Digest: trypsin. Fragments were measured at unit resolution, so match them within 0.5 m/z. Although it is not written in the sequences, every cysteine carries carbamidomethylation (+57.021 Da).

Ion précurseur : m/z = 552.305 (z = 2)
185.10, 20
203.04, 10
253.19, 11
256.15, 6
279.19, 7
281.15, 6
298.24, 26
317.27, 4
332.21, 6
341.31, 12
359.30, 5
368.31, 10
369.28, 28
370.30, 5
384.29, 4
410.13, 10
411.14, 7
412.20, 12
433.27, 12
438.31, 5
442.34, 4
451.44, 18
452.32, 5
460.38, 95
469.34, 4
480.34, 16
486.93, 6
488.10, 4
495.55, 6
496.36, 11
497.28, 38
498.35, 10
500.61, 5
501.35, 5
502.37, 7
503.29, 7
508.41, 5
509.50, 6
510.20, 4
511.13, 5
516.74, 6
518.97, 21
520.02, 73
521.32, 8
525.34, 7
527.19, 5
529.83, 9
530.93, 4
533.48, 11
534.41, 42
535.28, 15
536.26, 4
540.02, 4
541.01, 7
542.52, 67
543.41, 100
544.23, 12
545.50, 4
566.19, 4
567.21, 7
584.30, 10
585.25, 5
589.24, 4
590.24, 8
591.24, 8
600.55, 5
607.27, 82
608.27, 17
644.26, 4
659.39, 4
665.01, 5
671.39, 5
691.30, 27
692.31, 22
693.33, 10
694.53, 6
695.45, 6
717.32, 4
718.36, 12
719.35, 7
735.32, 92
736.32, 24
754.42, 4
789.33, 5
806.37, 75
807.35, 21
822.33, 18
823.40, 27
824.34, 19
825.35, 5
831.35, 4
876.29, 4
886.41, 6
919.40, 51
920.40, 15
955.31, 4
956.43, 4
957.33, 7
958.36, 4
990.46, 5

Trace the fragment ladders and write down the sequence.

The uncharged mass of the precursor at m/z 552.305 (2+) is 1102.595 Da.

y series, read from the C-terminus, beginning at water plus a proton (19.018):
y ion 332.21: +313.19 = an open gap
y ion 433.27: +101.06 = T
y ion 607.27: +174.00 = perhaps S + S
y ion 735.32: +128.05 = K/Q
y ion 806.37: +71.05 = A
y ion 919.40: +113.03 = L/I
y ion 990.46: +71.06 = A
Step from the final y ion to the whole peptide (MH+): 113.14 = L/I

b ions in order from the N-terminus, measured from a proton (1.007):
b2 185.10: +184.09 = a gap (could be A + L/I, or P + S, in either order)
b3 298.24: +113.14 = L/I
b4 369.28: +71.04 = A
b5 497.28: +128.00 = K/Q
b6 584.30: +87.02 = S
b7 671.39: +87.09 = S
b9 886.41: +215.02 = a gap (could be K/Q + S, or N + T, in either order)
Going from the last b ion to the whole peptide (MH+ minus water): 199.18 = a gap (could be A + K/Q, in either order)

Between the cleavages of b 886.41 and y 332.21, by the precursor mass: 114.01 = N

That gives LALA(K/Q)SSTN[199.18 Da]; these steps do not settle the rest. L is written for L/I.

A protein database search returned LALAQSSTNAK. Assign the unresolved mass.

199.18 = AK (calculated 199.132)
Its calculated mass is 1102.598 Da, and the precursor gives 1102.595.

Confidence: secure
Assignments: {"332.21": "y3", "433.27": "y4", "607.27": "y6", "735.32": "y7", "368.31": "y7²⁺", "806.37": "y8", "919.40": "y9", "460.38": "y9²⁺", "990.46": "y10", "185.10": "b2", "298.24": "b3", "369.28": "b4", "497.28": "b5", "584.30": "b6", "671.39": "b7", "886.41": "b9", "589.24": "y6-H2O", "590.24": "y6-NH3", "717.32": "y7-H2O", "718.36": "y7-NH3", "789.33": "y8-NH3", "480.34": "b5-NH3", "567.21": "b6-NH3", "754.42": "b8-H2O", "341.31": "a4", "543.41": "precursor-H2O²⁺", "370.30": "b4+i", "498.35": "b5+i", "585.25": "b6+i", "608.27": "y6+i", "719.35": "y7-NH3+i", "736.32": "y7+i", "807.35": "y8+i", "920.40": "y9+i"}